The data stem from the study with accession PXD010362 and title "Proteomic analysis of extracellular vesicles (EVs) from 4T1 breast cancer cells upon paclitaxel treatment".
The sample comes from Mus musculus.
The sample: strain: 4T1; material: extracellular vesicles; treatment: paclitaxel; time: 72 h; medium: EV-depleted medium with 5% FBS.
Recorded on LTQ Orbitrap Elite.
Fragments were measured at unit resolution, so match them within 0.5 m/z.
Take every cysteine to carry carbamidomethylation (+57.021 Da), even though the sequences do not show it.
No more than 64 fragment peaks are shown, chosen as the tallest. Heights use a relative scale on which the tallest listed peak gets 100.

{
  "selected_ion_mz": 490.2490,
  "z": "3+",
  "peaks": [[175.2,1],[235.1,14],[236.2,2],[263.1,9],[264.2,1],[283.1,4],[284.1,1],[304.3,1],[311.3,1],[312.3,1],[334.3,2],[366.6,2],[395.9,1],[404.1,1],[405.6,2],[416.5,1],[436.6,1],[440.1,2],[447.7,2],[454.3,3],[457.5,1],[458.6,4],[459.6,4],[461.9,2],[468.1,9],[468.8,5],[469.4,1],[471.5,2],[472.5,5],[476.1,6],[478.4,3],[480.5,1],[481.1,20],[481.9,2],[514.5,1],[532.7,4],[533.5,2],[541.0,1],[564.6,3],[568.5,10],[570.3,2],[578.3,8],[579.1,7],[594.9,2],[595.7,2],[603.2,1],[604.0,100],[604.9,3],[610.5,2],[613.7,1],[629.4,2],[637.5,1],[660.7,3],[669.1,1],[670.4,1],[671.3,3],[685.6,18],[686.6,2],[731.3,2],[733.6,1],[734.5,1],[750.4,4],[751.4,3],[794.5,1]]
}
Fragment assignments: none made
Candidate sequences: unknown
Neutral mass: 1467.725 Da